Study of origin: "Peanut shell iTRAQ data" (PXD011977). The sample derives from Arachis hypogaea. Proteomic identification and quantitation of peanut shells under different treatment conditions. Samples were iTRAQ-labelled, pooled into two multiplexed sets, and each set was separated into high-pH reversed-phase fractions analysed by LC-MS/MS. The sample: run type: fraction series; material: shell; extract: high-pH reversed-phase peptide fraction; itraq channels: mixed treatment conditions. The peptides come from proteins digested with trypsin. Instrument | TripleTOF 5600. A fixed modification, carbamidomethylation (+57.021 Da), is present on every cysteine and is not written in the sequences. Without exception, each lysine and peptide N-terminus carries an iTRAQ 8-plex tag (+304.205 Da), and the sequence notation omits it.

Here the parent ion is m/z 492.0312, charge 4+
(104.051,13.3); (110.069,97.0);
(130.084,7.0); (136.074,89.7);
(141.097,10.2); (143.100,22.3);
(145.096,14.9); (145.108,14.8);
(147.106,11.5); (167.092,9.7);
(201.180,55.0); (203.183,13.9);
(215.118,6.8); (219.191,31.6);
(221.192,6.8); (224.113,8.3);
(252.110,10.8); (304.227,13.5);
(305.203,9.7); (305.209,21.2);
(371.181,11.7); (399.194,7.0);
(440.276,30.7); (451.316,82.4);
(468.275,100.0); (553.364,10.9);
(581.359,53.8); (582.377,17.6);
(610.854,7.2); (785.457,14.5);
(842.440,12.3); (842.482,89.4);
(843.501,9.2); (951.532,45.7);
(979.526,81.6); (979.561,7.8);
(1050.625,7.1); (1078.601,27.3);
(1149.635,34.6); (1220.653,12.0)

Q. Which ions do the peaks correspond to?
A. 451.316 (y1), 468.275 (b1), 581.359 (b2), 785.457 (b4), 979.526 (b6), 1078.601 (b7), 1149.635 (b8), 440.276 (a1), 553.364 (a2), 951.532 (a6), 252.110 (GGH internal), 104.051 (imm M), 110.069 (imm H), 136.074 (imm Y), 305.209 (intact tag)

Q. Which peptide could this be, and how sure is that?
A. YIFGGHVAAYMK
P(correct): 99%
Competing matches: n/a

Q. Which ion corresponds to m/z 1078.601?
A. m/z 1078.601: b7, the first 7 residues (YIFGGHV), charge 1+.

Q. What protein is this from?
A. Large ribosomal subunit protein uL18 C-terminal eukaryotes domain-containing protein (Ahy_A09g046215, A0A445BP56), residues 203 to 214 (not unique: other genes encoding it, 2).